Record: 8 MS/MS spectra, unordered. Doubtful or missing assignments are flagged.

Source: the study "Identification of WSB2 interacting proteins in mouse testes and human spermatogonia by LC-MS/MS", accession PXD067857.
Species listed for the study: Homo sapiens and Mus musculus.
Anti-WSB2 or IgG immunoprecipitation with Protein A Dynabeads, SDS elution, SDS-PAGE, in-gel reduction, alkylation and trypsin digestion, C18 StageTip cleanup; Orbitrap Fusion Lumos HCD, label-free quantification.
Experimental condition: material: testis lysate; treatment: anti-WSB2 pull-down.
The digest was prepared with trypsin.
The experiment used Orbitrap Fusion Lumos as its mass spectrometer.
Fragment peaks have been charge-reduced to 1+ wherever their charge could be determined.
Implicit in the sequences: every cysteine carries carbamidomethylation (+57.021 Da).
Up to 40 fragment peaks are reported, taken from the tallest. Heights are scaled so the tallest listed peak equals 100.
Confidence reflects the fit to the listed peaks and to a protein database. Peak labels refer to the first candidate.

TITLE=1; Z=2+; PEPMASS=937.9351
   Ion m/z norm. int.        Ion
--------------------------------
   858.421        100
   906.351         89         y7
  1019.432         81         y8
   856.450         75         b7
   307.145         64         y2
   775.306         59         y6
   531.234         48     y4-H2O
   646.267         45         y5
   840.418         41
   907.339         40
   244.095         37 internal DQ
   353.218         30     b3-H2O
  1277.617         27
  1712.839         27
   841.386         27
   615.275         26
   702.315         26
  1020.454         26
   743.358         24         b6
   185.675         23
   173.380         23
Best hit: KLEEDQIIMED[Dehydrated]QNCK
Reliability: 25%
Next best: other, 75%
Observed mass: 1873.856 Da

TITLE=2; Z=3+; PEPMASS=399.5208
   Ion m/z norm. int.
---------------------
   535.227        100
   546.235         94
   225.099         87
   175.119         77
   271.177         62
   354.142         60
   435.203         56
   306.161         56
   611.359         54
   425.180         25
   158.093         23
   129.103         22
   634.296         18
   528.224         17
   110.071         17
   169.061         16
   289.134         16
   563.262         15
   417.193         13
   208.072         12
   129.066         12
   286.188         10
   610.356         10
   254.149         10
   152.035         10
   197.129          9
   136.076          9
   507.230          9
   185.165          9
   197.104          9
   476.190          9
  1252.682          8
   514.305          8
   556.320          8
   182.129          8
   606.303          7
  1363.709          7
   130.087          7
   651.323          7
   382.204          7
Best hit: unknown
Observed mass: 1195.541 Da

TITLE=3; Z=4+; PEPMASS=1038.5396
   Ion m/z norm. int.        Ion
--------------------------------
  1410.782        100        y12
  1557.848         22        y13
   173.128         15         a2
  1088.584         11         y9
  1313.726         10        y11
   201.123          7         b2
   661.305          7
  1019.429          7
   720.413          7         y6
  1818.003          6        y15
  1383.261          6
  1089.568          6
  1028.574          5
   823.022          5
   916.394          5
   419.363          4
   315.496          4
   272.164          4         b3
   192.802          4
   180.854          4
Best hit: TVAPSTCSKPTCPPPELLGGPSVFIFPPKPK[Formyl]DTLMISR
Reliability: 35%
Next best: other, 65%
Observed mass: 4150.129 Da

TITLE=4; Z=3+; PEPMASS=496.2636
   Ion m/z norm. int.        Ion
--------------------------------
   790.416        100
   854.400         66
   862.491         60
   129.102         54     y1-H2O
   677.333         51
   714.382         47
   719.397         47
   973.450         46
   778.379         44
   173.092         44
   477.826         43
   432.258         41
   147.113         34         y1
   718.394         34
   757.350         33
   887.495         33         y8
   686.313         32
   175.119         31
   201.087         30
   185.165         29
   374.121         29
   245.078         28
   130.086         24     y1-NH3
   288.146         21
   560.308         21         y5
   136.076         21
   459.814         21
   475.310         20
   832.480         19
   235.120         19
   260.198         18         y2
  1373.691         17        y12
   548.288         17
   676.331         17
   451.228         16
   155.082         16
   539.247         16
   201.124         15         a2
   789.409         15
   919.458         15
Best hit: LDEEIAQKN[Deamidated]NALK
Reliability: 45%
Next best: LDEEIAQKNN[Deamidated]ALK, 40%; other, 15%
The fragments leave the site open.
Protein's organism: Mus musculus | Observed mass: 1485.769 Da

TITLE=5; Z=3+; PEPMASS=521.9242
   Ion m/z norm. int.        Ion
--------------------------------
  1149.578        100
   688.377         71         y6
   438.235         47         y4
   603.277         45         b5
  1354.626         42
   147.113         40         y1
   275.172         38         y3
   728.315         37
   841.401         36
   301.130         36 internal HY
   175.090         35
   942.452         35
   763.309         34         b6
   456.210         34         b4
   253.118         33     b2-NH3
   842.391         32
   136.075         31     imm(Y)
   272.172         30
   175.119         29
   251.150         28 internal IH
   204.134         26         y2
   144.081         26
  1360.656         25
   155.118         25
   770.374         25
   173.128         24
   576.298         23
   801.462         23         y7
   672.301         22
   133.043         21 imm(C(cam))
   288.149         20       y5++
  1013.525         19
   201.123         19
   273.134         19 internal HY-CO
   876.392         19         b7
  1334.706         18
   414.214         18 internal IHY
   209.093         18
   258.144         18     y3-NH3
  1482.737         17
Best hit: [Delta:H(2)C(2)]-DKADFCIIHYAGK
Reliability: 85%
Next best: other, 15%
Error: -2.8 ppm | Intensity explained: 49% | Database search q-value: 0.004 | Observed mass: 1562.751 Da

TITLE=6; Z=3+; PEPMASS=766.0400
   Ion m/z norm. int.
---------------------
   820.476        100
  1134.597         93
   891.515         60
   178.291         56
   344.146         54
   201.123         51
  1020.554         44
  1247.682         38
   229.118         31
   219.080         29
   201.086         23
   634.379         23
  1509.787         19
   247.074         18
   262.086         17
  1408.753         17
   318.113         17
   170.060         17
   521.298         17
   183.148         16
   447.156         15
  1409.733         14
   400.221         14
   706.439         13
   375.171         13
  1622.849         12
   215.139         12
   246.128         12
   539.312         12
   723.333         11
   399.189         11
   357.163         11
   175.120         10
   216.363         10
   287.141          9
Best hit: no reliable match
Observed mass: 2295.098 Da

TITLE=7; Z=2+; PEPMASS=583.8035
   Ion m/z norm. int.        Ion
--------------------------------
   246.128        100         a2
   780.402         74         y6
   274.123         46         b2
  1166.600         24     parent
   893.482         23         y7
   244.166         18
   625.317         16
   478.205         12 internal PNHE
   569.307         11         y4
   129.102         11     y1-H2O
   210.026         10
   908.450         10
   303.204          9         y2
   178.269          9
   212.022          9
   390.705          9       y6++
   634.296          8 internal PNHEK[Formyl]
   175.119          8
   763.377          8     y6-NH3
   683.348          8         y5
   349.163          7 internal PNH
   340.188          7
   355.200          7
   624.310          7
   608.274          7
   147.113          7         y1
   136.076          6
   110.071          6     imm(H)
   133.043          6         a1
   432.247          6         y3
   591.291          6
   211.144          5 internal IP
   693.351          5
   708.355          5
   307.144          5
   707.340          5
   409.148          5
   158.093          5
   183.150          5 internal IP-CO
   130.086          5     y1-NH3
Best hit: CIIPNHEK[Formyl]K
Reliability: 90%
Error: +0.9 ppm | Intensity explained: 72% | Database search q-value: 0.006 | Observed mass: 1165.592 Da

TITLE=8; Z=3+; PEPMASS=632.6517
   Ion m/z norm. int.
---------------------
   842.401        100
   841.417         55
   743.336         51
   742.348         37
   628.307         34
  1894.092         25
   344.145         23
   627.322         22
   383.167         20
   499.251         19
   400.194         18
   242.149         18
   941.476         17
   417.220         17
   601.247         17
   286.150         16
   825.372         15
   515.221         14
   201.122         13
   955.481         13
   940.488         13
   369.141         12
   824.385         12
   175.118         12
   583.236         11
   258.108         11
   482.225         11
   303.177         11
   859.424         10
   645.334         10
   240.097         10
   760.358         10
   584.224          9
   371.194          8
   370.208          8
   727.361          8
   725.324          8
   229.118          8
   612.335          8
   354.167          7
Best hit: unidentified
Observed mass: 1894.933 Da